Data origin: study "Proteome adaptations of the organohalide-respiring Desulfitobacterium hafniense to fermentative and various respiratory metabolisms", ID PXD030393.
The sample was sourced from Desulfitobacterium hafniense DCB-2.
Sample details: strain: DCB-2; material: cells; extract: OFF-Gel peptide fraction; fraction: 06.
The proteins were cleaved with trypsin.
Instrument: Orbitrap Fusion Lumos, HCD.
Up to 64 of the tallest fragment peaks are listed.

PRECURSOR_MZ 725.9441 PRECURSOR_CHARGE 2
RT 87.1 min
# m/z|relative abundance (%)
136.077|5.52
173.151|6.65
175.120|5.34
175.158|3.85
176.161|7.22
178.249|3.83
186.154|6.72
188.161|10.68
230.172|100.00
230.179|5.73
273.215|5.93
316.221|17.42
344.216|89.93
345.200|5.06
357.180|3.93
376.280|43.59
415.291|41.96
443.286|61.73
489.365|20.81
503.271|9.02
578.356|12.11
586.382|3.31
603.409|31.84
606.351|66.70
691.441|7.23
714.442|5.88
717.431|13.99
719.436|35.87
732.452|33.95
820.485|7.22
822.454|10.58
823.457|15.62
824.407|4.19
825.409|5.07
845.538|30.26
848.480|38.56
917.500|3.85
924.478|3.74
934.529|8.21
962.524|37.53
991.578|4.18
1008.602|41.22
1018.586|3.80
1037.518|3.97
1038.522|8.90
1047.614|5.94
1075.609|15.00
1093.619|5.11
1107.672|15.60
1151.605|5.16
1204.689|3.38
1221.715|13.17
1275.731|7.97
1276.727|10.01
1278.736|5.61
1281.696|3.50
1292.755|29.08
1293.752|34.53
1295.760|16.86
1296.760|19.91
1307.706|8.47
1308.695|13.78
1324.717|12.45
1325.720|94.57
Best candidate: (tmt)-NVYLENLK(tmt)
Estimated probability: 99%
Modified residues: a TMT 6/10/11-plex tag on the N-terminus and a TMT 6/10/11-plex tag on K8; Calculated mass: 1449.8597 Da; Backbone bonds with an ion: 7 of 7; Residues whose order the peaks leave open: none
Assigned peaks:
imm(Y) 136.077
cleaved tag 230.172
a1 316.221
b1 344.216
int LEN 357.180
y1 376.280
a2 415.291
b2 443.286
y2 489.365
a3 578.356
y3-NH3 586.382
y3 603.409
b3 606.351
a4 691.441
y4-H2O 714.442
precursor-NH3 2+ 717.431
b4 719.436
y4 732.452
a5 820.485
y5 845.538
b5 848.480
a6 934.529
b6 962.524
y6-NH3 991.578
y6 1008.602
a7 1047.614
b7 1075.609
y7 1107.672